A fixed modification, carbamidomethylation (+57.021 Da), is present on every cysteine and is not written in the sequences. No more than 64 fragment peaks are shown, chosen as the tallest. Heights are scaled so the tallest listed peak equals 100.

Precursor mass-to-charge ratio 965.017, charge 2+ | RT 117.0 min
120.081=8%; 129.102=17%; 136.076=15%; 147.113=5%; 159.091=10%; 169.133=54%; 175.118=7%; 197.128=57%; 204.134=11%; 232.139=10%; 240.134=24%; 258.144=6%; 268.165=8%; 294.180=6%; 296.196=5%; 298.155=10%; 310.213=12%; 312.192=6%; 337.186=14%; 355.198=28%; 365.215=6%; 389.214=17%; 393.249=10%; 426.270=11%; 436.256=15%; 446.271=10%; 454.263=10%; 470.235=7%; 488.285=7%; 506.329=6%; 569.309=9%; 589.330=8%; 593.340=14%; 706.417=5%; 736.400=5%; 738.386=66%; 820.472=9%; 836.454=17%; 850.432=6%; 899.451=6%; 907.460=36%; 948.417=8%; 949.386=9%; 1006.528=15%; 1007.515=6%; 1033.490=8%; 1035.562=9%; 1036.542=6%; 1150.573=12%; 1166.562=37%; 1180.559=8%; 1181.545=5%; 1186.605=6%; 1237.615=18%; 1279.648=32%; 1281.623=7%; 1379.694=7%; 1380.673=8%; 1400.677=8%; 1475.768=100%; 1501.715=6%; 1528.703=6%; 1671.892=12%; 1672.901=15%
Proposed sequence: ASVPVPVICVGNFTVGGAGK, very strong
Modifications: only the fixed ones | Theoretical neutral mass: 1928.0190 Da | Backbone bonds with an ion: 14 of 19 | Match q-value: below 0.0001 | Precursor neutral mass: 1928.019 Da
Ions assigned: imm F at 120.081, y1-H2O at 129.102, y1 at 147.113, VP-CO internal at 169.133, VP internal at 197.128, y2 at 204.134, b3-H2O at 240.134, b3 at 258.144, PVP internal at 294.180, VPV internal at 296.196, PVI internal at 310.213, b4-H2O at 337.186, b4 at 355.198, y5 at 389.214, VPVP internal at 393.249, a5 at 426.270, b5-H2O at 436.256, b5 at 454.263, y6 at 488.285, PVPVI internal at 506.329, PVICV internal at 569.309, y7 at 589.330, y8 at 736.400, y15 2+ at 738.386, y17 2+ at 836.454, y9 at 850.432, y10 at 907.460, y11 at 1006.528, y12 at 1166.562, y13 at 1279.648, y15 at 1475.768, y17 at 1671.892, y17 isotope at 1672.901

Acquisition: Protein digestion was performed with trypsin. Instrument and fragmentation method: Orbitrap Exploris 480, HCD.